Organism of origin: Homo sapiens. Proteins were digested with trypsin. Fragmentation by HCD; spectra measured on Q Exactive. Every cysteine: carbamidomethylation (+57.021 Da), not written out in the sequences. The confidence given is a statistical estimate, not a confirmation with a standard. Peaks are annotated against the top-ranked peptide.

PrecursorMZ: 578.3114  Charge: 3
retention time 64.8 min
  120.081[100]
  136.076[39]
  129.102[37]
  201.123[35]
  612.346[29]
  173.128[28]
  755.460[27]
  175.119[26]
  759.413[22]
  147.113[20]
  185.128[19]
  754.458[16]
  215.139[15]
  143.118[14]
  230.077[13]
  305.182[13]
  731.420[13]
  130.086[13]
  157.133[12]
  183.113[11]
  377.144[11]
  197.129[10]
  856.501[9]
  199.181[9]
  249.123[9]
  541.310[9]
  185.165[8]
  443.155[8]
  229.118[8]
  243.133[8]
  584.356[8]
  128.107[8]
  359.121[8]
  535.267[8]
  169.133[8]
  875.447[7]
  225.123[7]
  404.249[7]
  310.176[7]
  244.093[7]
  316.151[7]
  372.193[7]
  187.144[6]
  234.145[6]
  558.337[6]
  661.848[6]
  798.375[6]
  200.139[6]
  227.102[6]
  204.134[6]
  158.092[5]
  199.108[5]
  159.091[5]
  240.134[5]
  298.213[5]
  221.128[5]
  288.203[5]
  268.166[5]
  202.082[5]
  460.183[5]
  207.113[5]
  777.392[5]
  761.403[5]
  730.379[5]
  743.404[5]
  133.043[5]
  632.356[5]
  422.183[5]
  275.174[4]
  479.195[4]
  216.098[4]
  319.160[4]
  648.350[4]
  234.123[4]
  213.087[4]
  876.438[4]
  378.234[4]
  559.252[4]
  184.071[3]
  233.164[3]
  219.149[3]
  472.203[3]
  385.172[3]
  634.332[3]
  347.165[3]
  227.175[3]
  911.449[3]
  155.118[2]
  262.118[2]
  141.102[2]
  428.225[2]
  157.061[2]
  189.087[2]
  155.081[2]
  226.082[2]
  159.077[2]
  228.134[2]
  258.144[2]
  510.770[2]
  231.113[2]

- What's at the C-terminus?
  Lysine, i.e. K.

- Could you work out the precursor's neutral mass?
  The value is 1731.912 Da, the product of (m/z − 1.00728) and 3.

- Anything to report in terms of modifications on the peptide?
  No, none to report.

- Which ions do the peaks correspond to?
  b2-NH3++ = 120.081, y1-H2O = 129.102, y1-NH3 = 130.086, y1 = 147.113, y2 = 234.145, VAS-H2O internal = 240.134, VAS internal = 258.144, y3 = 305.182, NED internal = 359.121, y4 = 404.249, b4 = 428.225, NEDI internal = 472.203, b5 = 541.310, b6 = 612.346, y6 = 632.356, y14-H2O++ = 730.379, a7 = 731.420, b7 = 759.413, y7 = 761.403, y8 = 875.447

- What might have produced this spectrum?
  RVDGLAFVNEDIVASK
Confidence: confident
Other possibilities: none

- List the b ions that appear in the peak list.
  b4, b5, b6 and b7.